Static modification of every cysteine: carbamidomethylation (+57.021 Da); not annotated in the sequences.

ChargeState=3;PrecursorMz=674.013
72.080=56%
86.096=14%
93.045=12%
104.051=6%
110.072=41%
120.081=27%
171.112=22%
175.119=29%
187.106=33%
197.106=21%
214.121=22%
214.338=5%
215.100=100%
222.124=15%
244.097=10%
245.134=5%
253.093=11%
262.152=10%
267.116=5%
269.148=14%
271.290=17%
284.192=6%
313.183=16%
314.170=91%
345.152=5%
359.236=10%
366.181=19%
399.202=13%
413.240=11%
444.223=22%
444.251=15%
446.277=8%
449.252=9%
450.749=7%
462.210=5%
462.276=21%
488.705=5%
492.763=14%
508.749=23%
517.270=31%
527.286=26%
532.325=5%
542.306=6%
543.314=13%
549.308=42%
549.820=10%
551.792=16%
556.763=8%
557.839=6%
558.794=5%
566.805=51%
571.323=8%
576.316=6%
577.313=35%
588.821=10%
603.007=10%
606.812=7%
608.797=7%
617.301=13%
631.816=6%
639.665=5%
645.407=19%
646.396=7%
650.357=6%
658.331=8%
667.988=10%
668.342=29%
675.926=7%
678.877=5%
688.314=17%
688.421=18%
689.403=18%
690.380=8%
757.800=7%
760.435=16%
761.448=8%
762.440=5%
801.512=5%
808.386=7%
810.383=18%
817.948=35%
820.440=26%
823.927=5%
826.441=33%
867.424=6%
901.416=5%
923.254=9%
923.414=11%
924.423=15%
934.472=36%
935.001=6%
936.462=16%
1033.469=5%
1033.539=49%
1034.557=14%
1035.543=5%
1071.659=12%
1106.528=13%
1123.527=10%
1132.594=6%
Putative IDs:
1. YLRPYDDISHDLMLLR: very strong
PTMs: none
Theoretical neutral mass: 2019.0248 Da
Share of listed intensity explained: 19%
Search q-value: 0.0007
Observed mass: 2019.017 Da
Order not shown by the fragments: Y1-D6
Interpreted peaks:
86.096  L/I immonium
104.051  M immonium
110.072  H immonium
175.119  y(1)
449.252  y(7)^2
462.210  b(7)^2
492.763  y(8)^2
532.325  y(4)
549.308  y(9)^2
606.812  y(10)^2
645.407  y(5)
668.342  p-NH3^3
688.314  b(11)^2
760.435  y(6)
808.386  b(6)
810.383  b(13)^2
923.414  b(7)
1106.528  b(9)-NH3
1123.527  b(9)

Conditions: Sample species: Equus caballus. The sample: material: spermatozoa; method: reversed-phase UHPLC, positive ESI, Q-TOF, auto MS/MS, label-free. Proteolytic enzyme: trypsin. Fragmentation used: CID.